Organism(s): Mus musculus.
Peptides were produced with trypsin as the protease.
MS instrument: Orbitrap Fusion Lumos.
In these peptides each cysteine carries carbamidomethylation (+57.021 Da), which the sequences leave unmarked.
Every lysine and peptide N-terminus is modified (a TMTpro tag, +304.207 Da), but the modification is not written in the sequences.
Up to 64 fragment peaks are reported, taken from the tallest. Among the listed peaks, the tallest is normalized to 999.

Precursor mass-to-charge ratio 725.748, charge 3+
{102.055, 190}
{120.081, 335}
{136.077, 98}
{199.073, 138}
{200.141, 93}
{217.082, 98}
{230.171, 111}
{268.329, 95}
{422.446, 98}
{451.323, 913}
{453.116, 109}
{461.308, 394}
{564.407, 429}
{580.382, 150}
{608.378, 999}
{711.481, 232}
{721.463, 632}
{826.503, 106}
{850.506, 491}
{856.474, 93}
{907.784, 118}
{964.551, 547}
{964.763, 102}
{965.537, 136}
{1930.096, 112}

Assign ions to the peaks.
  451.323 y1
  564.407 y2
  711.481 y3
  826.503 y4
  461.308 b2
  608.378 b3
  721.463 b4
  850.506 b5
  964.551 b6
  580.382 a3
  199.073 internal TD-18
  217.082 internal TD
  102.055 imm. E
  120.081 imm. F

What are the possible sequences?
GVFLENLGNTDFIK - firm

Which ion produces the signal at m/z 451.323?
That peak, m/z 451.323, is y1: the last residue (K), charge 1+.

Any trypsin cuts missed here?
It has none.

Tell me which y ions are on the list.
y1, y2, y3 and y4.

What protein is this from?
Contactin-associated protein-like 2 (Cntnap2, Q9CPW0), residues 834 to 847.